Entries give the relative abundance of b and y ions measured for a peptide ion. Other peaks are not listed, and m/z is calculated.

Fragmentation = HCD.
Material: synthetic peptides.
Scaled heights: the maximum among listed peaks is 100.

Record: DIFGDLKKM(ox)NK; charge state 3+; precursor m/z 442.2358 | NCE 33
147.113	12	y1
229.118	20	b2
261.156	14	y2
332.694	4	y5²⁺
389.236	27	y6²⁺
408.191	16	y3
433.208	5	b4
446.750	11	y7²⁺
475.260	54	y8²⁺
536.286	32	y4
548.795	100	y9²⁺
664.381	23	y5
777.465	11	y6
892.492	4	y7
949.514	7	y8

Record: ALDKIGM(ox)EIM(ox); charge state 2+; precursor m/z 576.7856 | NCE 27
166.053	100	y1
185.128	27	b2
279.137	21	y2
300.155	9	b3
373.199	1	b7²⁺
408.180	4	y3
428.250	10	b4
437.721	10	b8²⁺
484.725	1	y8²⁺
541.267	2	y9²⁺
541.334	22	b5
555.215	4	y4
598.356	6	b6
612.237	11	y5
725.321	10	y6
745.391	10	b7
853.416	9	y7
874.434	43	b8
968.443	46	y8
987.518	41	b9
1081.527	1	y9

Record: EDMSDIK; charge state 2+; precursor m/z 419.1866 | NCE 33
147.113	59	y1
245.077	10	b2
260.197	100	y2
297.152	3	y5²⁺
375.224	20	y3
462.256	86	y4
593.296	34	y5
708.323	11	y6

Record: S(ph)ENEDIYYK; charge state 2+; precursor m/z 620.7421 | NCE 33
147.113	70	y1
310.176	100	y2
473.239	85	y3
586.324	33	y4
701.350	58	y5
830.393	89	y6
944.436	75	y7
1073.479	11	y8

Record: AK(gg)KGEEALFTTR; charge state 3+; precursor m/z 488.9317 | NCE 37
175.119	18	y1
262.645	2	y4²⁺
276.167	11	y2
314.182	5	b2
377.214	48	y3
379.196	2	b6²⁺
414.714	3	b7²⁺
442.277	2	b3
471.256	1	b8²⁺
499.299	1	b4
524.283	100	y4
576.306	4	y10²⁺
628.341	6	b5
637.367	32	y5
708.404	13	y6
757.384	7	b6
828.421	9	b7
837.446	4	y7
941.505	2	b8
1023.511	7	y9
1151.605	2	y10

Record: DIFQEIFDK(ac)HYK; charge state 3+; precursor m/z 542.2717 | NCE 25
229.118	10	b2
310.176	2	y2
440.222	1	y6²⁺
496.764	2	y7²⁺
561.285	5	y8²⁺
625.314	9	y9²⁺
698.848	100	y10²⁺
732.367	2	y5
879.436	6	y6
992.520	3	y7
1121.563	6	y8

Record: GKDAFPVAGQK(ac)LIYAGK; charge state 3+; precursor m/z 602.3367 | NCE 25
147.113	9	y1
186.124	5	b2
204.134	23	y2
275.171	29	y3
301.151	3	b3
308.658	45	b6²⁺
358.192	13	b7²⁺
372.188	5	b4
393.711	18	b8²⁺
417.758	16	y7²⁺
438.235	59	y4
481.787	12	y8²⁺
486.251	3	b10²⁺
510.298	37	y9²⁺
519.256	66	b5
545.816	39	y10²⁺
551.319	49	y5
571.304	24	b11²⁺
616.309	13	b6
627.846	3	b12²⁺
643.877	100	y12²⁺
664.403	65	y6
715.377	49	b7
717.411	15	y13²⁺
786.414	36	b8
801.438	4	b15²⁺
834.508	54	y7
843.436	12	b9
962.567	12	y8
971.495	9	b10
1019.588	48	y9
1090.625	47	y10
1141.600	4	b11

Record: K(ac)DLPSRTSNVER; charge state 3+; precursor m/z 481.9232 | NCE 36
175.119	34	y1
286.140	31	b2
304.162	2	y2
399.224	9	b3
403.230	2	y3
431.230	2	y7²⁺
474.746	11	y8²⁺
517.273	2	y4
523.273	100	y9²⁺
570.804	6	b10²⁺
579.815	84	y10²⁺
604.305	6	y5
637.328	56	y11²⁺
705.353	10	y6

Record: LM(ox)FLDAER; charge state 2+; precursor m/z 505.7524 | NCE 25
175.119	2	y1
261.127	27	b2
375.199	6	y3
408.195	10	b3
449.210	16	y7²⁺
490.226	14	y4
521.279	2	b4
603.310	18	y5
636.306	1	b5
750.378	100	y6
897.413	9	y7

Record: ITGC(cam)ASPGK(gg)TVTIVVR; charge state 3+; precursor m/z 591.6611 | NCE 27
175.119	13	y1
215.139	40	b2
274.187	5	y2
373.256	19	y3
432.191	3	b4
486.340	21	y4
503.228	5	b5
515.324	5	y8²⁺
587.388	88	y5
590.260	10	b6
592.362	100	y10²⁺
593.798	4	b11²⁺
635.878	28	y11²⁺
671.396	10	y12²⁺
686.456	36	y6
751.411	14	y13²⁺
779.922	92	y14²⁺
787.504	48	y7
830.446	87	y15²⁺
1086.663	6	y9
1183.716	36	y10
1270.748	4	y11
1341.785	4	y12